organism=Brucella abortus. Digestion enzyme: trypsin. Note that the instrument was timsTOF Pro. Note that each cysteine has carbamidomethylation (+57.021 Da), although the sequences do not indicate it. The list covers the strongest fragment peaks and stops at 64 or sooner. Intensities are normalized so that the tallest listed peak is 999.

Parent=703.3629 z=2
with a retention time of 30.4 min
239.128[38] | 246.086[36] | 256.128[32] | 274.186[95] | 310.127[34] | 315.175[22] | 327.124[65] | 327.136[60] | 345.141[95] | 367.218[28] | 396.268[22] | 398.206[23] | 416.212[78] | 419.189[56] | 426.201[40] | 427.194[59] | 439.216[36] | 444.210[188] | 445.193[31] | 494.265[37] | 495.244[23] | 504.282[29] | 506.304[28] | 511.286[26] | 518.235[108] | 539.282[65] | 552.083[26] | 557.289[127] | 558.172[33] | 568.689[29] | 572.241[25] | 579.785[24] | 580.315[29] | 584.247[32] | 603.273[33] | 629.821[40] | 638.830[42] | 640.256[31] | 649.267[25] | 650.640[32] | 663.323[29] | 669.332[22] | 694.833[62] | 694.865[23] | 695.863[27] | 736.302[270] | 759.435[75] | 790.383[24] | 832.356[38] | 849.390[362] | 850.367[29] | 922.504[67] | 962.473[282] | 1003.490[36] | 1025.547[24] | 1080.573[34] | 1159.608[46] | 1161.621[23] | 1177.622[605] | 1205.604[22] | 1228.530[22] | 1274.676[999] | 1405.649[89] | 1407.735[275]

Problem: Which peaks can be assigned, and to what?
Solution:
274.186  y(2)+ +VR
759.435  y(7)+
922.504  y(8)+ +Y
1080.573  y(10)+ +GT
1177.622  y(11)+ +P
1274.676  y(12)+ +P
1003.490  b(10)+
1159.608  y(11)-H2O+
580.315  y(11)-H2O++
256.128  PGT internal

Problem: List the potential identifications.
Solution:
  MPPGTYGTVVEVR (confidence 99%)

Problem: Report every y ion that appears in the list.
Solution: y2, y7, y8, y10, y11 and y12.